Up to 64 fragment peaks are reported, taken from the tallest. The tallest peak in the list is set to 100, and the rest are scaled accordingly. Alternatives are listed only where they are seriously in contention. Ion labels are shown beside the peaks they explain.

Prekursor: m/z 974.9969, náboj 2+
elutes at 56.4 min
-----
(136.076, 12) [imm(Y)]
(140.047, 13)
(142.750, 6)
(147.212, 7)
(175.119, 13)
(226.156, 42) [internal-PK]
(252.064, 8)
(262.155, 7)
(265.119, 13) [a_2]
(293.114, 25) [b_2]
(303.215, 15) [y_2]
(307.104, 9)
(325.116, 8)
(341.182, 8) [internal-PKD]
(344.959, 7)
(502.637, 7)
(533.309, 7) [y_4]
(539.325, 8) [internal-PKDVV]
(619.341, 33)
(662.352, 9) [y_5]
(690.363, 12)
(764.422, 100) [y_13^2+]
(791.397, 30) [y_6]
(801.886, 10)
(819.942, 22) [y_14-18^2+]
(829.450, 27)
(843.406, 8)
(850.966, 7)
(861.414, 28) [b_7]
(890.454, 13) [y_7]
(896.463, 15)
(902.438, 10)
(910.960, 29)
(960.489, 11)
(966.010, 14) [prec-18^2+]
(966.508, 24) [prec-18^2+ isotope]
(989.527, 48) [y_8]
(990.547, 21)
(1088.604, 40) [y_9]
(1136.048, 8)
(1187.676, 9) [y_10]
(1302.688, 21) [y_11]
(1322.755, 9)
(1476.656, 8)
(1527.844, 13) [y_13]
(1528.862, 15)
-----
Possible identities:
#1 YEEPKDVVVVEETERK, 99%
Precursor mass error: +0.2 ppm
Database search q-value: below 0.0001
Source protein: Staphylococcal nuclease domain-containing protein 1 (NEMVEDRAFT_v1g183195, A7RXU0)
Location: 654-669
Precursor neutral mass: 1947.979 Da
Order not shown by the fragments: Y1-E2, P4-K5, T13-E14, R15-K16

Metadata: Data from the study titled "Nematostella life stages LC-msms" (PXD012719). Biological source: Nematostella vectensis. The digest was prepared with trypsin. Instrument = Q Exactive; fragmentation = HCD.